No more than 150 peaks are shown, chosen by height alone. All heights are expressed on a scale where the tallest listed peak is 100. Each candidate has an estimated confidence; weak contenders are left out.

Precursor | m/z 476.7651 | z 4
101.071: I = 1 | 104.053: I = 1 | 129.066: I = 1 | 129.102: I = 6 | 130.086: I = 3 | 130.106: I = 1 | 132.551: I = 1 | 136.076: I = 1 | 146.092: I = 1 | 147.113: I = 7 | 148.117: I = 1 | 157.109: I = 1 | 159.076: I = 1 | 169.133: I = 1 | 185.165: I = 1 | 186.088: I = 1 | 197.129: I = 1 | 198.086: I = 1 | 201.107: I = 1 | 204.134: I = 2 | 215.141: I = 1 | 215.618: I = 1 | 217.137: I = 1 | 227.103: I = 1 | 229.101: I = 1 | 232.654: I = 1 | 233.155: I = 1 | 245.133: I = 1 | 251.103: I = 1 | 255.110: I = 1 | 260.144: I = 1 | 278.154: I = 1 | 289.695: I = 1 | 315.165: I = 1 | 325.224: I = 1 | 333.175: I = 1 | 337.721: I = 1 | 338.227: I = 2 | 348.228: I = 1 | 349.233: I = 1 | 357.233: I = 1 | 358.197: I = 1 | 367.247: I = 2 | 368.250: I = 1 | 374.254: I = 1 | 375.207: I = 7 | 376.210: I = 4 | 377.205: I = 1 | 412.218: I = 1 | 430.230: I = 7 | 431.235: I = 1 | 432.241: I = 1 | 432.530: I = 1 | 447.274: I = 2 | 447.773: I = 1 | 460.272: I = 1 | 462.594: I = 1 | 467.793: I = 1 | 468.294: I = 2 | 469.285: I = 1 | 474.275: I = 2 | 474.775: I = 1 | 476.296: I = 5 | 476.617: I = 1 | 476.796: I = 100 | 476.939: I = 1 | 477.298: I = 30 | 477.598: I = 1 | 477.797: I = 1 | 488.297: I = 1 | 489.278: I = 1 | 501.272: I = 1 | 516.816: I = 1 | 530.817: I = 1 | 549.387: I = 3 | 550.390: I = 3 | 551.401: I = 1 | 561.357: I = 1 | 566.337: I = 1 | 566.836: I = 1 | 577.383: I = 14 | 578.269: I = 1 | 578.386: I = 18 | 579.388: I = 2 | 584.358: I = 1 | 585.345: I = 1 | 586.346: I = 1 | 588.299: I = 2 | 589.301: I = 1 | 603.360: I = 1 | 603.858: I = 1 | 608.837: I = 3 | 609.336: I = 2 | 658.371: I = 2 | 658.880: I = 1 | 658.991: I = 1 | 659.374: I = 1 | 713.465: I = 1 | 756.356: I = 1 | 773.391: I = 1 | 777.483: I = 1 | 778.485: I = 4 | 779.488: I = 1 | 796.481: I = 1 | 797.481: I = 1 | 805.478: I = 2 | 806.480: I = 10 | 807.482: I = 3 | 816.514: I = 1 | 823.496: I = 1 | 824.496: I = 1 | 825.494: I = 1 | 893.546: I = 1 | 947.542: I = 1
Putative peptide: MKKPVISYIAGQSAPEGK (very high)
PTMs: none | Bonds covered: 12 of 17 | From protein: Succinate--CoA ligase [ADP-forming] subunit alpha (sucD, Q6LYN5) | Position in protein: 226-243 | Species: Methanococcus maripaludis | Neutral mass: 1903.031 Da | Residues whose order the peaks leave open: M1-K2, P4-V5, I6-Y8, G11-Q12
Assignments: y1 (147.113) | y2 (204.134) | y3 (333.175) | y4 (430.230) | y4^2+ (215.618) | y5 (501.272) | y6 (588.299) | y8 (773.391) | b2 (260.144) | b3^3+ (130.086) | b5 (584.358) | b8 (947.542) | b8^2+ (474.275) | b9^2+ (530.817) | b10^2+ (566.337) | y1-18 (129.102) | y3-18 (315.165) | y4-18 (412.218) | y8-17 (756.356) | int(KPV) (325.224) | immonium Q (101.071) | immonium M (104.053) | immonium Y (136.076) | y1-18 13C (130.106) | y1 13C (148.117) | y4 13C (431.235) | y4 13C2 (432.241) | b8^2+ 13C (474.775) | b10^2+ 13C (566.836) | y6 13C (589.301)
Likely interfering peptide: RPLPLPMK (2+, m/z 476.30): y2 (278.154) | b3 (367.247) | y3 (375.207) | b5 (577.383) | y5 (585.345) | b7 (805.478)

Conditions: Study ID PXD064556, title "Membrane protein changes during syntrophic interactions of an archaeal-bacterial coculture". Organisms in this study: Nitratidesulfovibrio vulgaris str. Hildenborough and Methanococcus maripaludis S2. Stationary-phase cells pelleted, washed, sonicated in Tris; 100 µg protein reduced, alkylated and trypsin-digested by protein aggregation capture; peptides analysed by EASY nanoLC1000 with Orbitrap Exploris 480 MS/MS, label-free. Conditions of this sample: treatment: monoculture; material: whole cells; medium: CCMA medium, anaerobic, 37 °C; time: stationary phase. The peptides result from digestion with trypsin. The measurements used Orbitrap Exploris 480 as the mass spectrometer and HCD for fragmentation.